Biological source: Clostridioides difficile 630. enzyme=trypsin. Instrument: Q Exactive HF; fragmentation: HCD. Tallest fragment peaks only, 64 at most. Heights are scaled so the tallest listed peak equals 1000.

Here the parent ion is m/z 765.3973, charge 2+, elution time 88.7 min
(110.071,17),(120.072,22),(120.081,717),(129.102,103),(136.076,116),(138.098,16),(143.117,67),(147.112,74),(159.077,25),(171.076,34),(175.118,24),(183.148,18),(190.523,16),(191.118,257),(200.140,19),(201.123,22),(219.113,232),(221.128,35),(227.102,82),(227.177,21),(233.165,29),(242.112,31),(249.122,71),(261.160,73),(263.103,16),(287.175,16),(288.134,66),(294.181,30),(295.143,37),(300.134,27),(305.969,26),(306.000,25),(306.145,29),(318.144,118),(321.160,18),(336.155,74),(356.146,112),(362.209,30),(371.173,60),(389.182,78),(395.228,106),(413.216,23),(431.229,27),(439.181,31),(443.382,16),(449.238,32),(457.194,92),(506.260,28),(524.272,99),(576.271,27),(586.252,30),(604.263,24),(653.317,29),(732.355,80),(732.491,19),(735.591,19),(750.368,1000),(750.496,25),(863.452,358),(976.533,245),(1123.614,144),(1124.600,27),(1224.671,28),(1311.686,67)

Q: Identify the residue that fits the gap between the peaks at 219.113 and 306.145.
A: With a residue mass of 87.032, serine (S) matches the gap of 87.032.

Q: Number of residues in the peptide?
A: Peptide length = 13 residues.

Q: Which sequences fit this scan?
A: {"FASTFLLPEETFK": 0.99}

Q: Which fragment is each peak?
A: 120.081 [immonium F], 129.102 [y1-H2O], 147.112 [y1], 159.077 [int. AS], 191.118 [a2], 219.113 [b2], 221.128 [int. TF-CO], 227.102 [int. PE], 227.177 [int. LL], 233.165 [int. FL-CO], 249.122 [int. TF], 261.160 [int. FL], 288.134 [b3-H2O], 294.181 [y2], 306.145 [b3], 318.144 [int. STF-H2O], 336.155 [int. STF], 356.146 [int. PEE], 362.209 [int. TFL], 389.182 [b4-H2O], 395.228 [y3], 449.238 [int. STFL], 457.194 [int. PEET], 506.260 [y4-H2O], 524.272 [y4], 604.263 [int. PEETF], 653.317 [y5], 732.355 [y6-H2O], 750.368 [y6], 863.452 [y7], 976.533 [y8], 1123.614 [y9], 1224.671 [y10], 1311.686 [y11]

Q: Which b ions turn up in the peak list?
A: b2 and b3.

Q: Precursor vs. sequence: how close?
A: The deviation from the calculated m/z of 765.3979 is -0.8 ppm.

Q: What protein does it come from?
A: Transcriptional regulator, Phage-type (CD630_29270, Q184B4), residues 235 to 247.